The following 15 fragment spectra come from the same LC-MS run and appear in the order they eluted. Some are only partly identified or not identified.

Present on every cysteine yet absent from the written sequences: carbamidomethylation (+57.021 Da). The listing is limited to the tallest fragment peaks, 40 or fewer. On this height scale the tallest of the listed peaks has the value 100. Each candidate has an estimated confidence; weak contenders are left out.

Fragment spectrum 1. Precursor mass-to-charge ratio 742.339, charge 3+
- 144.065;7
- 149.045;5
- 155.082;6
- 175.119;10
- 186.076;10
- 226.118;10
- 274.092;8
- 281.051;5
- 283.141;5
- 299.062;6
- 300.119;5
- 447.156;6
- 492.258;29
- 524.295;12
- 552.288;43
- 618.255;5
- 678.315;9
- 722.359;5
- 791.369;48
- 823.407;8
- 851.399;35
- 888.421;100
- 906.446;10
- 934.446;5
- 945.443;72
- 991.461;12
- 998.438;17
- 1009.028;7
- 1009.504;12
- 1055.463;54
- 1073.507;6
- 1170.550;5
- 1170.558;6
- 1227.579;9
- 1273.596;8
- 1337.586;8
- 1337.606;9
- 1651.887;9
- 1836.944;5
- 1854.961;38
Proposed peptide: RGPP[Oxidation]GAP[Oxidation]GEM[Oxidation]GPQGPP[Oxidation]GEP[Oxidation]GFR (confidence 70%)
Fragment ions:
| m/z | ion |
|---|---|
| 155.082 | GP internal |
| 175.119 | y1 |
| 226.118 | PQ internal |
| 283.141 | GPQ internal |
| 300.119 | P[Oxidation]GE internal |
| 447.156 | P[Oxidation]GEM[Oxidation] internal |
| 492.258 | y4 |
| 524.295 | a6 |
| 552.288 | b6 |
| 678.315 | y6 |
| 722.359 | b8 |
| 791.369 | y7 |
| 823.407 | a9 |
| 851.399 | b9 |
| 888.421 | y8 |
| 945.443 | y9 |
| 991.461 | b11-CH4SO |
| 998.438 | b10 |
| 1055.463 | b11 |
| 1073.507 | y10 |
| 1170.550 | y11 |
| 1227.579 | y12 |
| 1273.596 | b14-CH4SO |
| 1337.586 | b14 |

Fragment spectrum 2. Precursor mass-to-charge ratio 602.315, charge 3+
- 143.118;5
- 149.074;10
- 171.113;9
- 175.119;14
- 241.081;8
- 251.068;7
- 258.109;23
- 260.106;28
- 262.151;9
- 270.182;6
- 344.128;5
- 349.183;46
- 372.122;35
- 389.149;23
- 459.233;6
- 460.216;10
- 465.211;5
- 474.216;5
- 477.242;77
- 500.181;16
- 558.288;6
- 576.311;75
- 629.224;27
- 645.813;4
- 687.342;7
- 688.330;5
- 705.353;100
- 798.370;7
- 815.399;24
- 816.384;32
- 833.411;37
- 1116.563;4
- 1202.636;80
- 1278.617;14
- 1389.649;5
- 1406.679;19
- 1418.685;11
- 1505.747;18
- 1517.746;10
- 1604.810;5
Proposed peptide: K[Methyl]ALSR[Methyl]QEMQEVQSSR (confidence 45%) or K[Methyl]ALSRQE[Methyl]MQEVQSSR (confidence 40%)
Fragment ions under the best match:
| m/z | ion |
|---|---|
| 175.119 | y1 |
| 258.109 | QE internal |
| 260.106 | MQ internal |
| 262.151 | y2 |
| 349.183 | y3 |
| 389.149 | QEM internal |
| 459.233 | y4-H2O |
| 460.216 | y4-NH3 |
| 474.216 | y8-NH3 2+ |
| 477.242 | y4 |
| 576.311 | y5 |
| 687.342 | y6-H2O |
| 688.330 | y6-NH3 |
| 705.353 | y6 |
| 815.399 | y7-H2O |
| 816.384 | y7-NH3 |
| 833.411 | y7 |

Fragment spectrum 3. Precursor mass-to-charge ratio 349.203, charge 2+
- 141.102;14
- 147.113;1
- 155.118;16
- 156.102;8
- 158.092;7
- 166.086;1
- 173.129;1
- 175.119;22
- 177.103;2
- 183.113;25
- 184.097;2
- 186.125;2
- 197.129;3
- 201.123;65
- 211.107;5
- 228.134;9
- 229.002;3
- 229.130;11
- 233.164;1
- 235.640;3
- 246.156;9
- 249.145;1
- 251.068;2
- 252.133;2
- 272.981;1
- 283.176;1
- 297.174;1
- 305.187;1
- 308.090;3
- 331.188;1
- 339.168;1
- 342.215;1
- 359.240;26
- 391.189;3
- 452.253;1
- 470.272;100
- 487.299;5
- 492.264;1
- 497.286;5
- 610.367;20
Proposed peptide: D[Dehydrated]IGAIAR (confidence 45%) or D[Dehydrated]LGALAR (confidence 45%)
Fragment ions under the best match:
| m/z | ion |
|---|---|
| 158.092 | y1-NH3 |
| 175.119 | y1 |
| 183.113 | a2 |
| 211.107 | b2 |
| 229.130 | y2-NH3 |
| 235.640 | y5-NH3 2+ |
| 246.156 | y2 |
| 339.168 | b4 |
| 342.215 | y3-NH3 |
| 359.240 | y3 |
| 452.253 | b5 |
| 470.272 | y5-NH3 |
| 487.299 | y5 |

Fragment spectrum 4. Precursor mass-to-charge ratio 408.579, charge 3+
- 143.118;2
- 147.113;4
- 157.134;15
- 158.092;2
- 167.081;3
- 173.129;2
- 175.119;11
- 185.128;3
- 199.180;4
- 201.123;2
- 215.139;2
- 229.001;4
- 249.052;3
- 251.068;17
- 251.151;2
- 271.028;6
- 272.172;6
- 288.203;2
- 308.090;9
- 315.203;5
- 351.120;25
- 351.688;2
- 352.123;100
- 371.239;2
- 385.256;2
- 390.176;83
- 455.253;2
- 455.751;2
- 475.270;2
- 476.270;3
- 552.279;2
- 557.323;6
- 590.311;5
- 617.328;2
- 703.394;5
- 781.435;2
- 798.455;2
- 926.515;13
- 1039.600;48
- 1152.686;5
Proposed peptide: ALLQQERPIR (confidence 99%)
Fragment ions:
| m/z | ion |
|---|---|
| 157.134 | a2 |
| 158.092 | y1-NH3 |
| 175.119 | y1 |
| 185.128 | b2 |
| 288.203 | y2 |
| 385.256 | y3 |
| 455.253 | y7-NH3 2+ |
| 455.751 | y7-NH3 2+ iso1 |
| 781.435 | y6-NH3 |
| 798.455 | y6 |
| 926.515 | y7 |
| 1039.600 | y8 |
| 1152.686 | y9 |

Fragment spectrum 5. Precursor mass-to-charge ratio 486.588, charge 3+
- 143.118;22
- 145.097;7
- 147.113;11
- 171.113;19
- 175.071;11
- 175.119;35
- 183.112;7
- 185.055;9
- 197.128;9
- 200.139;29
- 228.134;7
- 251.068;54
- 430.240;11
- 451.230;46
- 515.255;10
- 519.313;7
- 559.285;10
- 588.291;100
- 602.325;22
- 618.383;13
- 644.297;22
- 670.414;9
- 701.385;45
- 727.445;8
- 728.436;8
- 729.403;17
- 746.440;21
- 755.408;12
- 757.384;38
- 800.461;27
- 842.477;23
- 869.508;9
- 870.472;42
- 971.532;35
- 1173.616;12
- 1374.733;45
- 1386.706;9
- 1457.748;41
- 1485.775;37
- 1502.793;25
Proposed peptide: ATARN[Deamidated]ELLHFER (confidence 95%)
Fragment ions:
| m/z | ion |
|---|---|
| 145.097 | a2 |
| 175.119 | y1 |
| 451.230 | y3 |
| 515.255 | b5 |
| 588.291 | y4 |
| 644.297 | b6 |
| 701.385 | y5 |
| 757.384 | b7 |
| 842.477 | a8 |
| 870.472 | b8 |
| 1386.706 | y11 |
| 1457.748 | precursor |

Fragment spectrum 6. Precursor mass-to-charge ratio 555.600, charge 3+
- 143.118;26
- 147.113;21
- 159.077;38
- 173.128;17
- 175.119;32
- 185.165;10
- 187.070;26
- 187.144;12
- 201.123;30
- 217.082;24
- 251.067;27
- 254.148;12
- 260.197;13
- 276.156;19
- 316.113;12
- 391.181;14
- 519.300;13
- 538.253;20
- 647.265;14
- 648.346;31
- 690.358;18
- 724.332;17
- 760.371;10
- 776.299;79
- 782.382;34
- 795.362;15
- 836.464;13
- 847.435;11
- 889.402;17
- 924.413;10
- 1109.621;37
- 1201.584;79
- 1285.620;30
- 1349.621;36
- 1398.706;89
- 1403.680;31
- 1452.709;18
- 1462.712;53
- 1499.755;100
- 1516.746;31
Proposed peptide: DEEK[Methyl]MELQEMQLK (confidence 55%) or DEE[Methyl]KMELQEMQLK (confidence 10%) or DEE[Methyl]KMEIQEMQLK (confidence 10%) or DE[Methyl]EKMELQEMQLK (confidence 10%)
Fragment ions under the best match:
| m/z | ion |
|---|---|
| 147.113 | y1 |
| 217.082 | a2 |
| 260.197 | y2 |
| 519.300 | y4 |
| 647.265 | b5 |
| 648.346 | y5 |
| 776.299 | b6 |
| 889.402 | b7 |
| 1403.680 | y11-NH3 |

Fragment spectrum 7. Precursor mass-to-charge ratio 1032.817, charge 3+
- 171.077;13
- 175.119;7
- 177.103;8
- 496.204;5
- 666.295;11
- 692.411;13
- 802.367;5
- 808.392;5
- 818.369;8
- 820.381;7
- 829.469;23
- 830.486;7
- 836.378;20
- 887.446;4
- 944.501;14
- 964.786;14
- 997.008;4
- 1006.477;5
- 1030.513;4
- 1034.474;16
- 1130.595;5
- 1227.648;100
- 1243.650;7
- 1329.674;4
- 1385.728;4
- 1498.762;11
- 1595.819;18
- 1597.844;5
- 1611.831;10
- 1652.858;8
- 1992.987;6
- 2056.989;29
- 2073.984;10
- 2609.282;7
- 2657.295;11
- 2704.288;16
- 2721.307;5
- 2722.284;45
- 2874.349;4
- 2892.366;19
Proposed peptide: GFP[Oxidation]GP[Oxidation]P[Oxidation]GPDGLP[Oxidation]GSM[Oxidation]GPP[Oxidation]GTPSVDHGFLVTR (confidence 35%)
Fragment ions:
| m/z | ion |
|---|---|
| 171.077 | P[Oxidation]G internal |
| 175.119 | y1 |
| 177.103 | a2 |
| 496.204 | P[Oxidation]P[Oxidation]GPD internal |
| 692.411 | y6 |
| 829.469 | y7 |
| 944.501 | y8 |
| 964.786 | y29 3+ |
| 1130.595 | y10 |
| 1227.648 | y11 |
| 1385.728 | y13 |
| 1498.762 | y14 |
| 1595.819 | y15 |
| 1652.858 | y16 |
| 1992.987 | y20-CH4SO |
| 2056.989 | y20 |
| 2609.282 | y26 |
| 2704.288 | y27-H2O |
| 2722.284 | y27 |
| 2874.349 | y29-H2O |
| 2892.366 | y29 |

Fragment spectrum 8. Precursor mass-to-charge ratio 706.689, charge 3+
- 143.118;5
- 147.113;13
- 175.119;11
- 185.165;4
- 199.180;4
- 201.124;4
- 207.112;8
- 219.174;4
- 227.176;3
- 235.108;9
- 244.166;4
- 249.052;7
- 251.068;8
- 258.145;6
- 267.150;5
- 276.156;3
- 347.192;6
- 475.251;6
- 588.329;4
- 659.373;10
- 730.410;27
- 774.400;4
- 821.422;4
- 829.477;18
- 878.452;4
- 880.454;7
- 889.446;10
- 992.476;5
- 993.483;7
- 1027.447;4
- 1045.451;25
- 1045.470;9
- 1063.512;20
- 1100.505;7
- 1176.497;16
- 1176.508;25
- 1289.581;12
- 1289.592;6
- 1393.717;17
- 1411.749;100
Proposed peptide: STDHPK[Methyl]YSDMIVAAIQAEK (confidence 65%) or STD[Methyl]HPKYSDMIVAAIQAEK (confidence 10%) or STDHPKYSD[Methyl]MIVAAIQAEK (confidence 5%)
Fragment ions under the best match:
| m/z | ion |
|---|---|
| 147.113 | y1 |
| 258.145 | y2-H2O |
| 276.156 | y2 |
| 347.192 | y3 |
| 475.251 | y4 |
| 588.329 | y5 |
| 659.373 | y6 |
| 730.410 | y7 |
| 829.477 | y8 |
| 1027.447 | b9-H2O |
| 1045.451 | b9 |
| 1176.497 | b10 |
| 1289.581 | b11 |

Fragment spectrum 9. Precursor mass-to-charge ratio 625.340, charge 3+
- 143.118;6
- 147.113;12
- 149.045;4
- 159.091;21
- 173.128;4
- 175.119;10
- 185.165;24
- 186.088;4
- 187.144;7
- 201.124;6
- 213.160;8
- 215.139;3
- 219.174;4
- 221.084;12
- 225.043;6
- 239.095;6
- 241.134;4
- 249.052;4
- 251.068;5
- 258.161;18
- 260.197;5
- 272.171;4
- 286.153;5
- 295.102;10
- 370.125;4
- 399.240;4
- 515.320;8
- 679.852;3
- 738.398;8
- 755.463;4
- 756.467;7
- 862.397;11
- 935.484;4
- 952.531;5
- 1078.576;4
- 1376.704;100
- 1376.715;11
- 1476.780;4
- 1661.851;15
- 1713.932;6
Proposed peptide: unknown

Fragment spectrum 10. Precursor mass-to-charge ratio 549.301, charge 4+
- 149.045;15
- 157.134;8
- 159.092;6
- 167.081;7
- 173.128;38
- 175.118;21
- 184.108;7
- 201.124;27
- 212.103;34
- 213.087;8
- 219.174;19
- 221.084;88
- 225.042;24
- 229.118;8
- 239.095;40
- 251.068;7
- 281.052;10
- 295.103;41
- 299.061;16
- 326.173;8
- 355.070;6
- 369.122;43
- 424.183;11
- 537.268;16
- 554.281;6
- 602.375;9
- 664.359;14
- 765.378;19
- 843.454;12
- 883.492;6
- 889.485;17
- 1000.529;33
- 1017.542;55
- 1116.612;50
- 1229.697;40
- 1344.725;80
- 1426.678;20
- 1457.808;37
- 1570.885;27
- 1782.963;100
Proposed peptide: VTPNPDLLDLVQTADEK[Methyl]RR (confidence 65%) or VTPNPDLLDLVQTADEKR[Methyl]R (confidence 10%) or VTPNPDLLDLVQTADE[Methyl]KRR (confidence 10%)
Fragment ions under the best match:
| m/z | ion |
|---|---|
| 173.128 | a2 |
| 175.118 | y1 |
| 184.108 | PN-CO internal |
| 201.124 | b2 |
| 212.103 | PN internal |
| 213.087 | PD internal |
| 229.118 | DL internal |
| 326.173 | PDL internal |
| 424.183 | PNPD internal |
| 537.268 | PNPDL internal |
| 554.281 | PDLLD internal |
| 602.375 | y4 |
| 664.359 | y11-NH3 2+ |
| 843.454 | y14 2+ |
| 889.485 | y7 |
| 1000.529 | y8-NH3 |
| 1017.542 | y8 |
| 1116.612 | y9 |
| 1229.697 | y10 |
| 1344.725 | y11 |
| 1457.808 | y12 |
| 1570.885 | y13 |
| 1782.963 | y15 |

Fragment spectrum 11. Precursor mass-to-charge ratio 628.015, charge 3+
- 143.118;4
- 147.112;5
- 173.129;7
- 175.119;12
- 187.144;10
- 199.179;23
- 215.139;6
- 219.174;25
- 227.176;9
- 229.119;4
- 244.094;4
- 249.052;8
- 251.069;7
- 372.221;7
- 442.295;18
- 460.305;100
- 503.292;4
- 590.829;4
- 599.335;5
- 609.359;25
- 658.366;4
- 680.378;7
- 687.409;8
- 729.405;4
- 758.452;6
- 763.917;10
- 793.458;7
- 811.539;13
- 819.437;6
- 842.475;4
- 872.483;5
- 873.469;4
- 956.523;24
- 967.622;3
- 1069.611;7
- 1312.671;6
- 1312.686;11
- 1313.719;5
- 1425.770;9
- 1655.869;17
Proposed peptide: LLETIDQLYLEYAK[Methyl]R (confidence 75%) or LLETIDQLYLE[Methyl]YAKR (confidence 10%)
Fragment ions under the best match:
| m/z | ion |
|---|---|
| 175.119 | y1 |
| 199.179 | a2 |
| 227.176 | b2 |
| 590.829 | y9-NH3 2+ |
| 599.335 | y9 2+ |
| 680.378 | y5 |
| 763.917 | y12 2+ |
| 793.458 | y6 |
| 819.437 | y13-H2O 2+ |
| 956.523 | y7 |
| 1069.611 | y8 |
| 1312.686 | y10 |
| 1313.719 | b11-H2O |
| 1425.770 | y11 |
| 1655.869 | y13 |

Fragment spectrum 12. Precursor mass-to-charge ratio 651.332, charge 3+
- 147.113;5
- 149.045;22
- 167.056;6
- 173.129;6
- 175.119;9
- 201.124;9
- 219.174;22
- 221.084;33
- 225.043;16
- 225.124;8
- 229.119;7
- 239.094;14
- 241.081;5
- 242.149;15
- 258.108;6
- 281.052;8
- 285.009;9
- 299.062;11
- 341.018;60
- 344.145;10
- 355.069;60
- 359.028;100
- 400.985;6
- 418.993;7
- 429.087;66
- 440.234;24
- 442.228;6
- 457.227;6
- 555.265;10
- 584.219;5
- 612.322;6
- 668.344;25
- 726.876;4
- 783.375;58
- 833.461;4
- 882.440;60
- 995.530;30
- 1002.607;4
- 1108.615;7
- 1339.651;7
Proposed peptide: VQ[Deamidated]DLETRNAELEHQLR (confidence 35%)
Fragment ions:
| m/z | ion |
|---|---|
| 175.119 | y1 |
| 201.124 | a2 |
| 229.119 | b2 |
| 344.145 | b3 |
| 457.227 | b4 |
| 995.530 | y8 |

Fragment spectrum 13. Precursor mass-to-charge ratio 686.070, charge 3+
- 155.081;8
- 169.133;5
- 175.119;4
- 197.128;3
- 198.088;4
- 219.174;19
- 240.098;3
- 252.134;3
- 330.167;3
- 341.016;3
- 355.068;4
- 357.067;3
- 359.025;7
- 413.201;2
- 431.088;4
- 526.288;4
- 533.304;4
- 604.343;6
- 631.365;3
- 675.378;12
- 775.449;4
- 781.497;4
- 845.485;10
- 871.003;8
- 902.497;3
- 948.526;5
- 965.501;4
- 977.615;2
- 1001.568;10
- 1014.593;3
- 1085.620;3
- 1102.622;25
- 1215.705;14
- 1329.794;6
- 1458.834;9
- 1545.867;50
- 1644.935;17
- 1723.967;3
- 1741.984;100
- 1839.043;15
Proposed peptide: VRALLVEPVINSYLLAER isolated at M+1 (confidence 60%)
Fragment ions:
| m/z | ion |
|---|---|
| 175.119 | y1 |
| 775.449 | b14-H2O 2+ |
| 781.497 | b7 |
| 965.501 | y8 |
| 977.615 | b9 |

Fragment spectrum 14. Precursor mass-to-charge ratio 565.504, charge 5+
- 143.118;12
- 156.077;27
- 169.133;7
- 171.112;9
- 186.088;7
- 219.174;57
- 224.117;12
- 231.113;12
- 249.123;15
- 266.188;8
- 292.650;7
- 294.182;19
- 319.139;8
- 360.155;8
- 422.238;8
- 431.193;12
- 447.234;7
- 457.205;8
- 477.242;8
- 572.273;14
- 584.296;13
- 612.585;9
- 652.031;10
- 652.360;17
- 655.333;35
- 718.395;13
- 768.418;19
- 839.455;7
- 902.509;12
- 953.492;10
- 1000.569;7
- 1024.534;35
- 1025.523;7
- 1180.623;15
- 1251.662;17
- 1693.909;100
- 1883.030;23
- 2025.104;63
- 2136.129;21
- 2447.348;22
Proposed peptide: EFTPPVQAAYQK[Methyl]VVAGVANALAHKYH (confidence 80%)
Fragment ions:
| m/z | ion |
|---|---|
| 143.118 | VA-CO internal |
| 156.077 | y1 |
| 171.112 | VA internal |
| 186.088 | AN internal |
| 224.117 | y3 2+ |
| 249.123 | a2 |
| 292.650 | y4 2+ |
| 294.182 | PPV internal |
| 319.139 | y2 |
| 360.155 | b3-H2O |
| 422.238 | PPVQ internal |
| 447.234 | y3 |
| 457.205 | b4-H2O |
| 477.242 | y8 2+ |
| 572.273 | b5 |
| 584.296 | y4 |
| 652.031 | y18 3+ |
| 652.360 | y18 3+ iso1 |
| 655.333 | y5 |
| 718.395 | y20 3+ |
| 768.418 | y6 |
| 839.455 | y7 |
| 953.492 | y8 |
| 1024.534 | y9 |
| 1180.623 | y11 |
| 1251.662 | y12 |
| 1883.030 | y17 |
| 2025.104 | y19 |
| 2136.129 | y20-NH3 |

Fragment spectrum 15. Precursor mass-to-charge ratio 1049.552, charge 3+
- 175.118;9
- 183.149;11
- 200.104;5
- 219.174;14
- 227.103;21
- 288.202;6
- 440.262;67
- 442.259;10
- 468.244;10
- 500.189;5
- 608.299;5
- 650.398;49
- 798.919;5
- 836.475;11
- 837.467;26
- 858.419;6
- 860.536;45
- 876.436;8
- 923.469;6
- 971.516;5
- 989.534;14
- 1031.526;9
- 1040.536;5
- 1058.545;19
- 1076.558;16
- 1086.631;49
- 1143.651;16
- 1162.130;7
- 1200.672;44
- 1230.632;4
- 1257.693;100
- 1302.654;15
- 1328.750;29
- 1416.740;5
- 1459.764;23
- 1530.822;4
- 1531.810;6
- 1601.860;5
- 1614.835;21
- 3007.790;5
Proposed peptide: LLTFQGSELSPELQAAMAGGGPEPLPLPPAR isolated at M+2 (confidence 99%)
Fragment ions:
| m/z | ion |
|---|---|
| 175.118 | y1 |
| 200.104 | QA internal |
| 227.103 | PE internal |
| 440.262 | y4 |
| 468.244 | PELQ internal |
| 650.398 | y6 |
| 860.536 | y8 |
| 876.436 | b8 |
| 971.516 | b9-H2O |
| 989.534 | b9 |
| 1058.545 | b10-H2O |
| 1076.558 | b10 |
| 1086.631 | y10 |
| 1143.651 | y11 |
| 1200.672 | y12 |
| 1257.693 | y13 |
| 1302.654 | b12 |
| 1459.764 | y15 |
| 1530.822 | y16 |
| 1601.860 | y17 |
| 1614.835 | b15 |

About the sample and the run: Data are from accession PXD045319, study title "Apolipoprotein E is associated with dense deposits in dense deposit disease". Sample: Homo sapiens. Conditions of this sample: material: laser-microdissected glomeruli (FFPE kidney biopsy); clinical group: C3 glomerulonephritis. Proteins were cut into peptides with trypsin.